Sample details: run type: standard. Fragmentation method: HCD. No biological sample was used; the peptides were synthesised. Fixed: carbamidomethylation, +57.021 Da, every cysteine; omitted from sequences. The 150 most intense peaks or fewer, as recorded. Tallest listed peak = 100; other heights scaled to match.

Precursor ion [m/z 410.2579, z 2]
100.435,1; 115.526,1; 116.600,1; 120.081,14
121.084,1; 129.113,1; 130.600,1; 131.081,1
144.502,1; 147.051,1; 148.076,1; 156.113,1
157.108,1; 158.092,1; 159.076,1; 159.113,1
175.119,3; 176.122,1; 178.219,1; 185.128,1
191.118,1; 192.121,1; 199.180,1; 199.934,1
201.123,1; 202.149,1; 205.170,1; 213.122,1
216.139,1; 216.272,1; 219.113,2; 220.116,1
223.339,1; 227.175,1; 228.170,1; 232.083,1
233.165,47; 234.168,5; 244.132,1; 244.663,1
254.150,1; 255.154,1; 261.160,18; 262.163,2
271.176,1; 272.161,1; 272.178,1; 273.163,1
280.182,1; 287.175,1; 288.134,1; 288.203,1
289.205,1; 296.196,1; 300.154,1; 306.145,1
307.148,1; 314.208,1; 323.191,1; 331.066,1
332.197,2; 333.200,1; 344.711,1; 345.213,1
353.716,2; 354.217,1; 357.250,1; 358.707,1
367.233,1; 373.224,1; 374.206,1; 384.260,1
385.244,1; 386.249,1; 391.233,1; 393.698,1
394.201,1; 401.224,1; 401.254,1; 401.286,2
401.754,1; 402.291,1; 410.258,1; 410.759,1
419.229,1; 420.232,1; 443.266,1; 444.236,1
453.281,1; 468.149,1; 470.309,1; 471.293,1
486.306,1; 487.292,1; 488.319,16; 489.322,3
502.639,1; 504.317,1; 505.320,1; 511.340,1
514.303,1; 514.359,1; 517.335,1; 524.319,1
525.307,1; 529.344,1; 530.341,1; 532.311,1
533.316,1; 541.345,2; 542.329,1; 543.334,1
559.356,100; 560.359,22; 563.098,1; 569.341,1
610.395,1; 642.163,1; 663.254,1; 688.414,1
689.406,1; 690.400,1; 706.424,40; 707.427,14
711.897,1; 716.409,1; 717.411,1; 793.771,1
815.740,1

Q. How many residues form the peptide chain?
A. It contains 7 residues.

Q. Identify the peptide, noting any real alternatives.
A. IFASLLR - 99%

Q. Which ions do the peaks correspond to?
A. 559.356 -> y5; 233.165 -> a2; 706.424 -> y6; 560.359 -> y5 isotope; 261.160 -> b2; 488.319 -> y4; 707.427 -> y6 isotope; 120.081 -> F immonium; 234.168 -> a2 isotope; 489.322 -> y4 isotope; 175.119 -> y1; 401.286 -> y3; 353.716 -> y6^2+; 332.197 -> b3; 262.163 -> b2 isotope; 541.345 -> y5-H2O; 219.113 -> internal FA; 288.203 -> y2; 410.258 -> precursor^2+; 191.118 -> internal FA-CO; 344.711 -> y6-H2O^2+; 271.176 -> y2-NH3; 354.217 -> y6^2+ isotope; 542.329 -> y5-NH3; 121.084 -> F immonium isotope; 688.414 -> y6-H2O; 410.759 -> precursor^2+ isotope; 254.150 -> internal ASL-H2O; 272.161 -> internal ASL; 402.291 -> y3 isotope; 384.260 -> y3-NH3; 401.254 -> precursor-H2O^2+; 385.244 -> internal ASLL; 333.200 -> b3 isotope; 419.229 -> b4; 345.213 -> y6-H2O^2+ isotope; 306.145 -> internal FAS; 159.076 -> internal AS; 543.334 -> y5-NH3 isotope; 532.311 -> b5; 471.293 -> y4-NH3; 158.092 -> y1-NH3; 514.303 -> b5-H2O; 470.309 -> y4-H2O; 280.182 -> y5^2+; 401.754 -> precursor-H2O^2+ isotope; 289.205 -> y2 isotope; 314.208 -> internal SLL; 220.116 -> internal FA isotope; 504.317 -> a5; 391.233 -> a4; 288.134 -> internal FAS-H2O; 192.121 -> internal FA-CO isotope; 201.123 -> internal SL; 199.180 -> internal LL-CO; 296.196 -> internal SLL-H2O; 176.122 -> y1 isotope; 255.154 -> internal ASL-H2O isotope; 227.175 -> internal LL; 420.232 -> b4 isotope; 157.108 -> y1-H2O; 307.148 -> internal FAS isotope; 272.178 -> y2-NH3 isotope; 505.320 -> a5 isotope; 533.316 -> b5 isotope; 244.663 -> y4^2+; 273.163 -> internal ASL isotope; 131.081 -> internal AS-CO; 386.249 -> internal ASLL isotope; 129.113 -> R immonium

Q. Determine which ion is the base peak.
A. m/z 559.356 corresponds to y5, i.e. the last 5 residues (ASLLR), charge 1+.

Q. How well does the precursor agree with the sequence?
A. The m/z should be 410.2580 in theory, so the error is -0.2 ppm.

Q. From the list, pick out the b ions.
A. b2, b3, b4 and b5.

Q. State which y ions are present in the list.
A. y1, y2, y3, y4, y5 and y6.